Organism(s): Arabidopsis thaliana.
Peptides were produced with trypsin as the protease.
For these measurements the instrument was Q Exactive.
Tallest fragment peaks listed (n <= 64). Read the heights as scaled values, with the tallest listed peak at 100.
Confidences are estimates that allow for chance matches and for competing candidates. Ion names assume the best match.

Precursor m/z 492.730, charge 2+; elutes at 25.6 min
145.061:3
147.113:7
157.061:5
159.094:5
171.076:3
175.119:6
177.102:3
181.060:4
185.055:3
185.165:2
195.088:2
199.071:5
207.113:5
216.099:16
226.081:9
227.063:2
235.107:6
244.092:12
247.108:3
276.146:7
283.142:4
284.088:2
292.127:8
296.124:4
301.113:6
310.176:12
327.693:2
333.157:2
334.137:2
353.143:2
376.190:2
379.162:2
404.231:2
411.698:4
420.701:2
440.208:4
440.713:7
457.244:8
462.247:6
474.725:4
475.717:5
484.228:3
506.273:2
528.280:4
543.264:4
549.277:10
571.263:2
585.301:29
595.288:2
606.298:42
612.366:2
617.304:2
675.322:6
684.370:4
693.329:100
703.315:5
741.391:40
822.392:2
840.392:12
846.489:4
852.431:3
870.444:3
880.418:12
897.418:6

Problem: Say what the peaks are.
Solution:
175.119,y1
462.247,y3
549.277,y4
606.298,y5
693.329,y6
840.392,y7
420.701,y7(2+)
897.418,y8
145.061,b2
292.127,b3
379.162,b4
675.322,y6-H2O
822.392,y7-H2O
411.698,y7-H2O(2+)
440.208,y8-H2O(2+)
207.113,int(FS-CO)
235.107,int(FS)

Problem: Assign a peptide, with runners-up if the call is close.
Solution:
- SGFSGSWTR - 0.99
Further peaks fit a co-eluting peptide: NEGVGAFYK (2+, m/z 492.74): y1 147.113, b2 244.092, b3 301.113, y2 310.176, y3 457.244, y4 528.280, y5 585.301, y6 684.370, y7 741.391